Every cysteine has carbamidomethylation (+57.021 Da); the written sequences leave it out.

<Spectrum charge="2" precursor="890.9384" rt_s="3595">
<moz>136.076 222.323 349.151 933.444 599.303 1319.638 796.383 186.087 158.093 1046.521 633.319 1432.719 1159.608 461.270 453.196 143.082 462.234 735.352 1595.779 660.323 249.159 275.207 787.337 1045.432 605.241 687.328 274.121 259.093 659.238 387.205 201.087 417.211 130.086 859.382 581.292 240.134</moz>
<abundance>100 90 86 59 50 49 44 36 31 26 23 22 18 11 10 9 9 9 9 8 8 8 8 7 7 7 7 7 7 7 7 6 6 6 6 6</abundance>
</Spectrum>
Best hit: NAYICLIHYGDGEKK (confidence 99%)
Modified residues: only the fixed ones | Chemical formula: C79H121N21O24S | Monoisotopic mass: 1779.8614 Da | Cleavages seen: 10 of 14 | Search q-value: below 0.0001 | Species: Cajanus cajan | Observed mass: 1779.862 Da
Fragment matches:
y1-NH3	130.09
immonium Y	136.08
a2	158.09
b2	186.09
int(IC)	274.12
y2	275.21
b3	349.15
int(ICL)	387.21
y4	461.27
b4	462.23
b5-NH3	605.24
y6	633.32
y11(2+)	660.32
b6	735.35
y7	796.38
y8	933.44
y9	1046.52
y10	1159.61
y11	1319.64
y12	1432.72
y13	1595.78

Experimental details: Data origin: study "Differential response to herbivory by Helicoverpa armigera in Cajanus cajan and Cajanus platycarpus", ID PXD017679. Organism: Cajanus cajan. Sample conditions: material: leaf. enzyme=trypsin. Measurements were performed with Q Exactive HF as the instrument.